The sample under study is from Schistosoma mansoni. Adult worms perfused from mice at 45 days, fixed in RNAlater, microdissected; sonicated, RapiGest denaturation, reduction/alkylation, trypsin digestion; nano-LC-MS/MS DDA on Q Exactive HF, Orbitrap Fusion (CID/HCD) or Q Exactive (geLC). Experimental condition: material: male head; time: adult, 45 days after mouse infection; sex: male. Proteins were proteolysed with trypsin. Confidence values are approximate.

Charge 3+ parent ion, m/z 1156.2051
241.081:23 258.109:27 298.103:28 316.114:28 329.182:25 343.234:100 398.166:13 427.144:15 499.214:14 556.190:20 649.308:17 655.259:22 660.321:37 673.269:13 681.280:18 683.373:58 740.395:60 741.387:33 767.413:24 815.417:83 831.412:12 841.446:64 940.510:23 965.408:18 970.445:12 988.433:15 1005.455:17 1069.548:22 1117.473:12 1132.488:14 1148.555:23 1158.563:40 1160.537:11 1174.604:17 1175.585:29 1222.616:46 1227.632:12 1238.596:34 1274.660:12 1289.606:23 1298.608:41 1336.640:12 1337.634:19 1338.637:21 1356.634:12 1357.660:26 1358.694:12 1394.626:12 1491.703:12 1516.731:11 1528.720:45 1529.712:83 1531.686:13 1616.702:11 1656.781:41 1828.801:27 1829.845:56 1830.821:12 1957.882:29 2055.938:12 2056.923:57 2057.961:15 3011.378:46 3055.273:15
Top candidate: SLQEGEEVEFYVVEGDKGDEASEVTGPGGEPVK (0.90)
Elemental formula: C149H228N36O59
Explained intensity: 34%
Taxon: Schistosoma mansoni
Order not shown by the fragments: S1-Q3, E4-V13, E14-D16, G18-E20, A21-S22, P27-E30, P31-K33
Annotation: y3 343.234 | y7 683.373 | y8 740.395 | y9 841.446 | y10 940.510 | y11 1069.548 | y13 1227.632 | y16 1528.720 | y17 1656.781 | y20 1957.882 | b3 329.182 | y14-H2O 1338.637 | y20-H2O++ 970.445 | y25-NH3++ 1289.606 | b13-H2O 1491.703 | internal EGE-H2O 298.103 | internal EGE 316.114